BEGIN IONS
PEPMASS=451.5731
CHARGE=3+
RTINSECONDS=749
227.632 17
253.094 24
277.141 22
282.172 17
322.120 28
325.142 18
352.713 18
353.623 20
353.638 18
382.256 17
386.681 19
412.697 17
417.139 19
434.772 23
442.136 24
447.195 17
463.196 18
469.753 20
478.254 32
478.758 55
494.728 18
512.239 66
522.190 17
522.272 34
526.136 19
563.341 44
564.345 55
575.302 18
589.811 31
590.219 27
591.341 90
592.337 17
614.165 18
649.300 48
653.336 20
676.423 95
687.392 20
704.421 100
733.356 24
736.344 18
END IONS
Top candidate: HRPSIIHDSYK
Assignment confidence: 0.95
Other possibilities: none
Mods: none | Elemental formula: C60H93N19O17 | Theoretical neutral mass: 1351.6997 Da | Precursor error: -1.6 ppm | Stretches of unproven order: H1-S4, Y10-K11
Fragment ions: 704.421 (b6), 676.423 (a6), 591.341 (b5), 512.239 (y4), 478.758 (b8++), 649.300 (y5), 563.341 (a5), 522.272 (b9++), 478.254 (b4), 253.094 (int(HD)), 277.141 (b2-NH3), 687.392 (b6-NH3), 469.753 (b8-H2O++), 352.713 (b6++)

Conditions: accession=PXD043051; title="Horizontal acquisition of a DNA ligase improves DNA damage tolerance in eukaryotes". Species: Adineta vaga. Cleavage enzyme: trypsin. Acquisition was done on timsTOF Pro.